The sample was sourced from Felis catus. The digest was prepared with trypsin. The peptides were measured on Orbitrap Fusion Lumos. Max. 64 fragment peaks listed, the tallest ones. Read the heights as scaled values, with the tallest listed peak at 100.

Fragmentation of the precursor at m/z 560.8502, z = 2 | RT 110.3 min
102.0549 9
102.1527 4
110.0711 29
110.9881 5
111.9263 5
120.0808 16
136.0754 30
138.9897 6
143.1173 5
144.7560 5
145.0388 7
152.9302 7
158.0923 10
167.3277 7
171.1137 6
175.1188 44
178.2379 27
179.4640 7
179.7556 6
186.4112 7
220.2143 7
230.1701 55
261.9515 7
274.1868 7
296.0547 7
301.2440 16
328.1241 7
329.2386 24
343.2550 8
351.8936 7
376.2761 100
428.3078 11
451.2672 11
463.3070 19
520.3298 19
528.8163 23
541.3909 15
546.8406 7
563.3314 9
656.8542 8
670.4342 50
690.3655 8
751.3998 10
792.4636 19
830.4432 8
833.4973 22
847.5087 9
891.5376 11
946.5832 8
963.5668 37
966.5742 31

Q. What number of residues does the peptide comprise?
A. 7 amino acid residues.

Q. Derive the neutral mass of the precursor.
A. The m/z less the proton mass (1.00728), all multiplied by 2, is 1119.686 Da.

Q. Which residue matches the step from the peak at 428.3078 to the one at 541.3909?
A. Spacing 113.0831 -> leucine or isoleucine (L/I), residue mass 113.0841.

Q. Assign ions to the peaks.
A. 175.1188 (y1); 451.2672 (y3); 792.4636 (y6); 329.2386 (b1); 428.3078 (b2); 541.3909 (b3); 670.4342 (b4); 833.4973 (b5); 946.5832 (b6); 158.0923 (y1-NH3); 301.2440 (a1); 102.0549 (imm E); 136.0754 (imm Y); 230.1701 (tag ion)

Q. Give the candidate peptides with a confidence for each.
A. {"(tmt)-VVLEYLR": "confident"}

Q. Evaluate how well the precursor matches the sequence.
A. Since the calculated m/z is 560.8500, the error works out to +0.3 ppm.

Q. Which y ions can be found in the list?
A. y1, y3 and y6.

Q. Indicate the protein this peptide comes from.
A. Exocyst complex component 3 (EXOC3, A0ABI7VQD9), residues 623 to 629.